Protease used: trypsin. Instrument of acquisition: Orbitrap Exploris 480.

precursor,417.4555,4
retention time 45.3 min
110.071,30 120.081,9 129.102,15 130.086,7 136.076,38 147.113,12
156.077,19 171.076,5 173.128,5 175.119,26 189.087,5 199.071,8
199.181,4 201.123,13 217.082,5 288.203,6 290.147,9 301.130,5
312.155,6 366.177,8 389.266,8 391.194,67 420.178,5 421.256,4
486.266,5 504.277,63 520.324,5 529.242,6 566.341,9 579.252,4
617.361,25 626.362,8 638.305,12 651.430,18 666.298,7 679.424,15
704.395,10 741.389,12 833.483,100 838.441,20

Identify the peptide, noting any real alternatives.
DLHYHYPDGTHALK
Certainty: 0.99

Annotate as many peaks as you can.
110.07 [imm. H], 129.10 [y1-H2O], 130.09 [y1-NH3], 136.08 [imm. Y], 147.11 [y1], 201.12 [a2], 366.18 [b3], 529.24 [b4], 579.25 [internal PDGTHA], 626.36 [y6], 638.31 [a5], 666.30 [b5], 741.39 [y7], 838.44 [y8]

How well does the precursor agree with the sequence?
The m/z should be 417.4548 in theory, so the error is +1.8 ppm.